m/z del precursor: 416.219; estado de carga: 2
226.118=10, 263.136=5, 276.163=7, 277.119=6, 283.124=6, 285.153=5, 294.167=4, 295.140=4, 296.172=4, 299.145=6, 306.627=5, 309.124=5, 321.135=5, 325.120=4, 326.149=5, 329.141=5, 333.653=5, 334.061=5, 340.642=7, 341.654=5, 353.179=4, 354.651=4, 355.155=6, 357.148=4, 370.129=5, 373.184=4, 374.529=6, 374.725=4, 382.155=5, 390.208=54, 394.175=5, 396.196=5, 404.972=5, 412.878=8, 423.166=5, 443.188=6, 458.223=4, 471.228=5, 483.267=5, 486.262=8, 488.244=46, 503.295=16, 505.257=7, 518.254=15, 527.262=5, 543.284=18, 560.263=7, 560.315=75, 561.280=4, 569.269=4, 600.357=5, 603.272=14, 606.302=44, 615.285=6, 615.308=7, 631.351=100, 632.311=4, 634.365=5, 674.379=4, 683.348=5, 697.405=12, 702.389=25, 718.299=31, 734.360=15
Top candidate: EAAGLSQR
How sure: almost certain
Modifications: none
Molecular formula: C33H58N12O13
Theoretical neutral mass: 830.4246 Da
Intensity explained: 42%
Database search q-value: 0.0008
From protein: Helix-turn-helix transcriptional regulator (CCNA_01058, A0A0H3C777)
Protein positions: 29-36
Organism: Caulobacter vibrioides
Assignments: 329.141 b4 | 373.184 y3-NH3 | 390.208 y3 | 486.262 y4-NH3 | 503.295 y4 | 543.284 y5-NH3 | 560.315 y5 | 631.351 y6 | 702.389 y7

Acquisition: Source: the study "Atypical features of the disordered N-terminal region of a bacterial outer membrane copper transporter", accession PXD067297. Sample from Caulobacter vibrioides NA1000. Conditions of this sample: strain: NA1000; medium: PYE. Proteins were cut into peptides with trypsin. Mass spectrometer used: timsTOF Pro.